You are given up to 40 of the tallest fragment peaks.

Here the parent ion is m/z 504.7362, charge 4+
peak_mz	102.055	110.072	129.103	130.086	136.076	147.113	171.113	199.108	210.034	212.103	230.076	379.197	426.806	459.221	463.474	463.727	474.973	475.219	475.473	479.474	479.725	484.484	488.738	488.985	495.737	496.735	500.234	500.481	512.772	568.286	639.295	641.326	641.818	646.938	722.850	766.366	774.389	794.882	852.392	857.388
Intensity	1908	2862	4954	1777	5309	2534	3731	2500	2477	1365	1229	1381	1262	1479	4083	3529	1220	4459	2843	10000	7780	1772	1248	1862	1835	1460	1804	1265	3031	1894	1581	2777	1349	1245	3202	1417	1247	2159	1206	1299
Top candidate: TPNDGSYEQHISHM[Oxidation]QKK (confidence 0.99)
PTMs: oxidation on M14; Mass error: -0.5 ppm; Intensity explained: 65%; Source protein: C2 domain-containing protein 5 (C2CD5, Q86YS7); Residues: 601-617; Protein's organism: Homo sapiens; Precursor neutral mass: 2014.916 Da; Stretches of unproven order: E8-Q9, H10-I11, S12-K16
Peak identities: y(16)⁴⁺ at 479.474, y(16)⁴⁺+i at 479.725, imm. Y at 136.076, y(1)-H2O at 129.103, a(2) at 171.113, y(11)²⁺ at 722.850, y(8)²⁺ at 512.772, imm. H at 110.072, y(10)²⁺ at 641.326, y(1) at 147.113, b(2) at 199.108, y(13)²⁺ at 794.882, imm. E at 102.055, y(9)-NH3²⁺ at 568.286, precursor-CH4SO⁴⁺+i at 488.985, precursor-H2O⁴⁺ at 500.234, y(1)-NH3 at 130.086, y(12)²⁺ at 766.366, precursor-NH3⁴⁺ at 500.481, precursor-CH4SO⁴⁺ at 488.738, y(6) at 774.389, y(14)²⁺ at 852.392

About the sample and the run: Biological source: Homo sapiens. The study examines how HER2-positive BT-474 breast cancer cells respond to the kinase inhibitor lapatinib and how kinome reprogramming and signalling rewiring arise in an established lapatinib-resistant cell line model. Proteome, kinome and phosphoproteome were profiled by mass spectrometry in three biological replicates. BT-474 cell lysates digested; full proteome fractionated by hydrophilic strong anion exchange (24 fractions) and phosphopeptides enriched and fractionated (4 fractions); LC-MS/MS on a Q Exactive. Sample conditions: material: cultured breast cancer cells. The proteins had been digested by trypsin. Which fragmentation method? HCD.